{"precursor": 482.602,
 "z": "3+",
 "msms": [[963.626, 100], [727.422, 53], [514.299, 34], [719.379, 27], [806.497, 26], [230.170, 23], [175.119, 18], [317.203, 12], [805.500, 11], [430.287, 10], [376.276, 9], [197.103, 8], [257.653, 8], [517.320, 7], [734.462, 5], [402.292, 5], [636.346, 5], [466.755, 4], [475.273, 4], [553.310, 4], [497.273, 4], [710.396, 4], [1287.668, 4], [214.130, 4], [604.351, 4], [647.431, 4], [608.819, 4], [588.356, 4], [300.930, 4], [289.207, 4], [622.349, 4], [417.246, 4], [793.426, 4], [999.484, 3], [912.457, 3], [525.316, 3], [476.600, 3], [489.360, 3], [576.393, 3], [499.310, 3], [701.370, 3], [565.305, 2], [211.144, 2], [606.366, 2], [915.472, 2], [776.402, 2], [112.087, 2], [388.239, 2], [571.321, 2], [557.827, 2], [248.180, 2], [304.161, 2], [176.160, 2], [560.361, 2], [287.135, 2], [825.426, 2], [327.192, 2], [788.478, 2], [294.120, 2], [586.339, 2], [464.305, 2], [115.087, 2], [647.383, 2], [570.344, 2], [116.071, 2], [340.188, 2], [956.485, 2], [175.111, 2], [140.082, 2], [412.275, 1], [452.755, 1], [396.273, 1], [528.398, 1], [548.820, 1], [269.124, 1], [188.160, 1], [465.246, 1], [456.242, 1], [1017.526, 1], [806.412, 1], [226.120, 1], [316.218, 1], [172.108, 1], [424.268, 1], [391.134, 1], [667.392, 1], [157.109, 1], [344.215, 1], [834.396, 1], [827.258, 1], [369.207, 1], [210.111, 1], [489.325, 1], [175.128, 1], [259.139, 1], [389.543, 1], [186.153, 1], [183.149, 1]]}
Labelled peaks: 175.119 is y1 +R; 304.161 is y2 +E; 417.246 is y3 +L; 514.299 is y4 +P; 257.653 is y4²⁺; 727.422 is y6 +GR; 465.246 is y8²⁺ +SD; 565.305 is y10²⁺ +IS; 317.203 is b1 +(tmt)-S; 430.287 is b2 +I; 517.320 is b3 +S; 604.351 is b4 +S; 719.379 is b5 +D; 776.402 is b6 +G; 466.755 is b7²⁺ +R; 636.346 is b10²⁺ +PLE; 157.109 is y1-H2O; 287.135 is y2-NH3; 497.273 is y4-NH3; 327.192 is y5-NH3²⁺; 710.396 is y6-NH3; 825.426 is y7-NH3; 912.457 is y8-NH3; 456.242 is y8-H2O²⁺; 999.484 is y9-NH3; 412.275 is b2-H2O; 499.310 is b3-H2O; 586.339 is b4-H2O; 701.370 is b5-H2O; 915.472 is b7-NH3; 289.207 is a1; 402.292 is a2; 489.325 is a3; 476.600 is precursor-H2O³⁺; 183.149 is internal PL-CO; 211.144 is internal PL; 214.130 is internal GR; 340.188 is internal PLE; 424.268 is internal GRPL; 112.087 is imm R-NH3; 230.170 is intact tag
Proposed peptide: (tmt)-SISSDGRPLER (confidence 0.99)
Mods: a TMT 6/10/11-plex tag on the N-terminus
Intensity explained: 51%
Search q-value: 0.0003
From protein: Signal induced proliferation associated 1 like 1 (SIPA1L1, A0A8I3N1R9)
Protein's organism: Canis lupus
Observed mass: 1444.784 Da
Order not fixed by the main ion series: none

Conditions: Sample source (organism): Canis lupus familiaris. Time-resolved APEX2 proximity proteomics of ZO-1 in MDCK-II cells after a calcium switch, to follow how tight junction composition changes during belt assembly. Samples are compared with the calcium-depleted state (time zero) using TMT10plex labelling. Conditions of this sample: strain: MDCK-II. The proteins underwent trypsin digestion. Instrument: Orbitrap Fusion Lumos.